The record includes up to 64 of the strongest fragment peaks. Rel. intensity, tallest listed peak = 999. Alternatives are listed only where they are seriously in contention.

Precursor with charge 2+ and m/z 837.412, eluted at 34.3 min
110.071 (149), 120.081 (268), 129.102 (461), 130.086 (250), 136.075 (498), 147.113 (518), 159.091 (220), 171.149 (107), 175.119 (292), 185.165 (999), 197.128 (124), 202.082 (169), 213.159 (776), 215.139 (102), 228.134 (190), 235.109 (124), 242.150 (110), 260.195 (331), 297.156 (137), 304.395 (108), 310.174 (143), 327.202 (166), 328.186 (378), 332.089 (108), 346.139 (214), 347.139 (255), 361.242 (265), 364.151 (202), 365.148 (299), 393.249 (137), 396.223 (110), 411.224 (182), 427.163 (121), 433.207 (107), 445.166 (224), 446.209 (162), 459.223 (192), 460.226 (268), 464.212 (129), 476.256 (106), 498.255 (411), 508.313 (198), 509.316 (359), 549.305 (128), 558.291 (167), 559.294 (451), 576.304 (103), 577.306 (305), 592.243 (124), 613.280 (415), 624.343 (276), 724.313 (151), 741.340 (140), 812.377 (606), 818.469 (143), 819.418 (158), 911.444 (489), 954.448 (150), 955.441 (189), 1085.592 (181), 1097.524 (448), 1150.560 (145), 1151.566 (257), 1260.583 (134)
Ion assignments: 185.165 is a(2), 213.159 is b(2), 812.377 is y(7), 147.113 is y(1), 136.075 is Y immonium, 911.444 is y(8), 129.102 is y(1)-H2O, 1097.524 is y(9), 613.280 is y(5), 498.255 is y(4), 365.148 is int NSY, 130.086 is y(1)-NH3, 159.091 is W immonium, 228.134 is int LN, 411.224 is y(3), 202.082 is int NS, 327.202 is b(3), 724.313 is y(6)-NH3, 310.174 is y(2), 741.340 is y(6), 1260.583 is y(10), 396.223 is b(4)-H2O
Suggested sequence: VLNSYWVAQDSTYK (prob. 99%)
Explained intensity: 49%; Cleavages seen: 12 of 13; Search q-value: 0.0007; Precursor neutral mass: 1672.809 Da; Residues whose order the peaks leave open: V1-L2

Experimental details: The sample is from Prorocentrum donghaiense. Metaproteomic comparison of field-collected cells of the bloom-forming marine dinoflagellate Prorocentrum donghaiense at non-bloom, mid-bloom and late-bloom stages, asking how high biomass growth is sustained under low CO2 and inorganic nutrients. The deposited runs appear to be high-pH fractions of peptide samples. The sample: material: cells (field phytoplankton); setting: coastal sea, dinoflagellate bloom area; extract: tryptic peptides, high-pH reversed-phase fraction. Protease used: trypsin. Tandem mass spectra were obtained on Q Exactive HF by means of HCD fragmentation.